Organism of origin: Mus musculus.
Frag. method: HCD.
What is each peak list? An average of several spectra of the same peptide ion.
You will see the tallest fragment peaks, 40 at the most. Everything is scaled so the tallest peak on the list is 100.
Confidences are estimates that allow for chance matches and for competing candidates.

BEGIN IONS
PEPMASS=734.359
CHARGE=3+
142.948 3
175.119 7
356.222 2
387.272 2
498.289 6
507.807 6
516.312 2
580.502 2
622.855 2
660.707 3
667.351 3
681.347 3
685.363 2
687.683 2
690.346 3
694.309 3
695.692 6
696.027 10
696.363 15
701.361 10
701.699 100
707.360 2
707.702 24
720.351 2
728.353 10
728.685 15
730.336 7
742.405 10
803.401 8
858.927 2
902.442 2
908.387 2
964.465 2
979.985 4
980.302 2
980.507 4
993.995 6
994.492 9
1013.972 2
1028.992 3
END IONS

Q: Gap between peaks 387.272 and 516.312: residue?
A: The gap equals 129.040 and corresponds to glutamate (E), which has a residue mass of 129.043.

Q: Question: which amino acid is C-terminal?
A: Arginine [R].

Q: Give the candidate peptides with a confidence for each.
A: (itraq4)-RNT(ph)C(cam)NSTEK(itraq4)PEELVR (prob. 0.85); alternatively (itraq4)-RNTC(cam)NS(ph)TEK(itraq4)PEELVR (prob. 0.15)
Positional isomers that this scan does not fully resolve.

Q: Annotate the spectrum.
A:
175.119 y1
387.272 y3
498.289 b3-H3PO4
507.807 y7 2+
516.312 y4
622.855 y9 2+
681.347 b9-H3PO4 2+
701.699 p-H3PO4 3+
728.353 p-H2O 3+
728.685 p-NH3 3+
730.336 b9 2+
742.405 y6
803.401 y12 2+
858.927 b12-H3PO4 2+
964.465 b13 2+
1013.972 b14 2+

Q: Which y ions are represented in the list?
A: y1, y3, y4, y6, y7, y9 and y12.